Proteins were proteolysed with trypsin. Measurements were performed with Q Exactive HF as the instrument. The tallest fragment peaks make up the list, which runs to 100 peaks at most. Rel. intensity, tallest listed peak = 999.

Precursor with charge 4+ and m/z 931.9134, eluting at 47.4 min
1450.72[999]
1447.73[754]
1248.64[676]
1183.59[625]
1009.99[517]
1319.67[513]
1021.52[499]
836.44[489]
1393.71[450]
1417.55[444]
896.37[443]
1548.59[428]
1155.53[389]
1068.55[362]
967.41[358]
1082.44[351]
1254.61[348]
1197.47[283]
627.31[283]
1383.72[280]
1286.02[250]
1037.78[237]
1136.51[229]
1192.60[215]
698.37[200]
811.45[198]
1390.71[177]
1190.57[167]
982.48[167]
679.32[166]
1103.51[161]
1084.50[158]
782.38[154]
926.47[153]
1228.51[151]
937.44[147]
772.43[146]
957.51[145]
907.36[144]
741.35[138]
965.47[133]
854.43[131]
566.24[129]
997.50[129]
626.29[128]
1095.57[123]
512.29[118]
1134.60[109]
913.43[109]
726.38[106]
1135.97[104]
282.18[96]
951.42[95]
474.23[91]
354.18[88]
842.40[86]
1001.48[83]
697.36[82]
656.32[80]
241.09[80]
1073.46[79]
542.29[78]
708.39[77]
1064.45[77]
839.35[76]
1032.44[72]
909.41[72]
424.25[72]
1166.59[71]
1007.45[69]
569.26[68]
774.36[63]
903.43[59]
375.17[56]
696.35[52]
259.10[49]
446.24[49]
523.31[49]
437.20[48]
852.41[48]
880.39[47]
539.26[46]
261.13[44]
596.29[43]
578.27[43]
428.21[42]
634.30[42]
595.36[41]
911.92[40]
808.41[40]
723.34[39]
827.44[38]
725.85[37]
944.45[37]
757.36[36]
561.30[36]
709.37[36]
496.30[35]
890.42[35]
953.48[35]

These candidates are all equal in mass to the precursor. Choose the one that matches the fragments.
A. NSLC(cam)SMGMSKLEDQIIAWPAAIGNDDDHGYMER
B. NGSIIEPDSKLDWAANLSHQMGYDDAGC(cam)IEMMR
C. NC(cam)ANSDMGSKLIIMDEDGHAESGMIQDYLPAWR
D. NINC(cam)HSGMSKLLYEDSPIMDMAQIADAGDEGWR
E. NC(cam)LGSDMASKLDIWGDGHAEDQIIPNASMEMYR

B

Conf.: 0.99
Annotated peaks: y12 1417.55, y7 896.37, y13 1548.59, y8 967.41, y9 1082.44, y10 1197.47, y22++ 1286.02, y27+++ 1037.78, y5 679.32, y21++ 1228.51, y15++ 907.36, y4 566.24, b9 913.43, b4-H2O 354.18, internal PDSKLD 656.32, b3-H2O 241.09, y18++ 1064.45, y6 839.35, b3 259.10, y3 437.20, b6-H2O 596.29, internal PDSK 428.21